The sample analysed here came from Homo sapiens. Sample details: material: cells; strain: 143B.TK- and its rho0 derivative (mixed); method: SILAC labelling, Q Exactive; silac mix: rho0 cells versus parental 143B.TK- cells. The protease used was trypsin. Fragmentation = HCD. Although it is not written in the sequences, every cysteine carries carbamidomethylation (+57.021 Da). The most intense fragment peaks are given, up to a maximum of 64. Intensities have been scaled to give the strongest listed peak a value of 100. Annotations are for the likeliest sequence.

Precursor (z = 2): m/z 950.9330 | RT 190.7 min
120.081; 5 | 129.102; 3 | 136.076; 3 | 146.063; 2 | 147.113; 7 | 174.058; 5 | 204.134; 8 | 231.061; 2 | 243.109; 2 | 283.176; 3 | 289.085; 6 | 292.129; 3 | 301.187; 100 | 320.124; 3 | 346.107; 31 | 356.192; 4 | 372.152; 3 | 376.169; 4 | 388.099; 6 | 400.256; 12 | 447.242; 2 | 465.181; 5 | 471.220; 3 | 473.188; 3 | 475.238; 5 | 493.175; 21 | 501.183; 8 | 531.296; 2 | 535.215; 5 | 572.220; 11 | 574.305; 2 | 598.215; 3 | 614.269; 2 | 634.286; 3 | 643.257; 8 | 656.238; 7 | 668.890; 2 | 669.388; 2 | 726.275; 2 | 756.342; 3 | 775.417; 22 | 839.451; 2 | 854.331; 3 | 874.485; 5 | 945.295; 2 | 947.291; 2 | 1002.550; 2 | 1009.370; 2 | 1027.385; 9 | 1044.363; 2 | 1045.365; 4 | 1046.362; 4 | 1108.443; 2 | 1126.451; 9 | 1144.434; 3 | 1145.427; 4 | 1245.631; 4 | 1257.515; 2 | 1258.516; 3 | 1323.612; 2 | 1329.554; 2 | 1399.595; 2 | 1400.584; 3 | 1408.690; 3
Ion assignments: 301.187 [y3], 346.107 [b3], 775.417 [y7], 493.175 [b4], 400.256 [y4], 1126.451 [b9], 1027.385 [b8], 204.134 [y2], 656.238 [b5], 147.113 [y1], 289.085 [b2], 475.238 [int. VPFM], 874.485 [y8], 120.081 [F immonium], 535.215 [int. YDQQ], 465.181 [a4], 174.058 [b1], 376.169 [int. PFM], 356.192 [int. QQV], 1245.631 [y11], 1408.690 [y12], 372.152 [int. DQQ], 471.220 [int. DQQV], 320.124 [int. DGF], 283.176 [y3-H2O], 129.102 [y1-H2O], 136.076 [Y immonium], 1002.550 [y9], 146.063 [a1], 531.296 [y5], 1009.370 [b8-H2O], 1108.443 [b9-H2O]
Interpretation: (ac)-MDGFYDQQVPFMVPGK (high, 99%)
Modifications: acetylation on the N-terminus
Monoisotopic mass: 1899.8535 Da
Mass error: -1.1 ppm
Matched intensity: 75%
Cleavages seen: 13 of 15
Protein match: ETS translocation variant 5 (ETV5, P41161)
Organism: Homo sapiens